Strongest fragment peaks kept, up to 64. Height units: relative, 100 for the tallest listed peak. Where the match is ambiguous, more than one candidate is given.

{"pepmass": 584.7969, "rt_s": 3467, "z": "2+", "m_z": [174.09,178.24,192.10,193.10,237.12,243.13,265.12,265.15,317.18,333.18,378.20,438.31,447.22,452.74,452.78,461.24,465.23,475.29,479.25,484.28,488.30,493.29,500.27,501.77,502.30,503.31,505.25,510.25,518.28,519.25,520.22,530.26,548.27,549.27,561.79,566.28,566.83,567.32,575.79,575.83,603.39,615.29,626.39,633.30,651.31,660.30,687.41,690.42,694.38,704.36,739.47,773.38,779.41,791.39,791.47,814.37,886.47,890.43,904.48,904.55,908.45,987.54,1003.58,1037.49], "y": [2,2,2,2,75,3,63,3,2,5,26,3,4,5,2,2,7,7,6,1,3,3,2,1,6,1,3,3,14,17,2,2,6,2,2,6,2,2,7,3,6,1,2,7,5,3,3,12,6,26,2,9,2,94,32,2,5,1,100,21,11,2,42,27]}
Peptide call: TYISWKEEL, probability 99%
PTMs: none | Molecular formula: C55H81N11O17 | Error: -1.7 ppm | Explained intensity: 70% | Bonds covered: 7 of 8 | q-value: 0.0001 | From protein: Intermembrane lipid transfer protein VPS13C (VPS13C, Q709C8) | Measured neutral mass: 1167.579 Da | Order taken from the database: T1-Y2
What each peak is:
mz,ion
518.28,y4+
704.36,y5+
791.39,y6+
904.48,y7+
452.74,y7++
265.12,b2+
378.20,b3+
465.23,b4+
651.31,b5+
779.41,b6+
908.45,b7+
1037.49,b8+
519.25,b8++
243.13,y2-H2O+
500.27,y4-H2O+
773.38,y6-H2O+
886.47,y7-H2O+
447.22,b4-H2O+
633.30,b5-H2O+
890.43,b7-H2O+
510.25,b8-H2O++
237.12,a2+
575.79,precursor-H2O++
Probably co-isolated: TYITSKPIVF (2+, m/z 584.83): y2+ 265.15, y4+ 475.29, b4+ 479.25, b5+ 566.28, y5+ 603.39, y6+ 690.42, b6+ 694.38, y7+ 791.47, y8+ 904.55, b9+ 1003.58

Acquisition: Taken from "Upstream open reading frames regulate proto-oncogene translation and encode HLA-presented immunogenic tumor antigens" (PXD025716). The sample was obtained from Homo sapiens. Sample conditions: material: CD34-enriched hematopoietic progenitor cells from mobilized blood; clinical group: benign (no hematological malignancy); extract: HLA class I peptides (W6/32 immunoaffinity); method: nano-LC-MS/MS, Orbitrap Fusion Lumos, CID, positive. The peptides were analyzed without enzymatic digestion. Dissociation method: CID.